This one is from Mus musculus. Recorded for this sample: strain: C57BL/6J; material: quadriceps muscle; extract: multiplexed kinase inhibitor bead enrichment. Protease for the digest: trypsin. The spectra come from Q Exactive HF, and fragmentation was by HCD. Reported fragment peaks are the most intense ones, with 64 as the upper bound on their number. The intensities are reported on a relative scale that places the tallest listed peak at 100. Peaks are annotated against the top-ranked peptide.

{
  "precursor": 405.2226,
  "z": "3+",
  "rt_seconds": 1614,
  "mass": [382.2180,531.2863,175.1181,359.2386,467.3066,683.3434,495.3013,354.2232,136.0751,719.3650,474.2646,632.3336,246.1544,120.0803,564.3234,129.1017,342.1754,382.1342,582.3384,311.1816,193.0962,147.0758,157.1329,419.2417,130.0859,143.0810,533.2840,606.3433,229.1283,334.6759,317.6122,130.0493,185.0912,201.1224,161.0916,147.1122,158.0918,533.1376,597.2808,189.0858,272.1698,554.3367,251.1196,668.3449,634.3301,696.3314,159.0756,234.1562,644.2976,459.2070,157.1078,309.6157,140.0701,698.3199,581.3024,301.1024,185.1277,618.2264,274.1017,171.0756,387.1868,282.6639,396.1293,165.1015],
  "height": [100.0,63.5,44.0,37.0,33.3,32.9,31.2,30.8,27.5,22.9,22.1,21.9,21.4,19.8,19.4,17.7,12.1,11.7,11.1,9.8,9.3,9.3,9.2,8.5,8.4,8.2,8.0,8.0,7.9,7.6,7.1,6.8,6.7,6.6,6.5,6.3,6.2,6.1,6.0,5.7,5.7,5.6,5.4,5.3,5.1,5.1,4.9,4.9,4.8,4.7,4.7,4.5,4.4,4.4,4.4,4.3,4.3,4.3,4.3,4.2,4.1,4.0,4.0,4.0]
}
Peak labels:
175.1181  y(1) +R
246.1544  y(2) +A
359.2386  y(3) +I
474.2646  y(4) +D
531.2863  y(5) +G
632.3336  y(6) +T
719.3650  y(7) +S
311.1816  b(3) +RPG
382.2180  b(4) +A
495.3013  b(5) +I
582.3384  b(6) +S
157.1078  y(1)-H2O
158.0918  y(1)-NH3
229.1283  y(2)-NH3
564.3234  b(6)-H2O
282.6639  b(6)-H2O^2+
354.2232  a(4)
467.3066  a(5)
554.3367  a(6)
157.1329  AI-CO internal
159.0756  TG internal
161.0916  ST-CO internal
171.0756  ST-H2O internal
185.1277  AI internal
189.0858  ST internal
201.1224  IS internal
274.1017  TGD internal
387.1868  TGDI internal
Proposed peptide: RPGAISTGDIAR (secure, 99%)
Modifications: none | Molecular formula: C50H88N18O17 | Calculated mass: 1212.6575 Da | Intensity explained: 64% | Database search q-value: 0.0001 | Residues the ladder does not order: R1-G3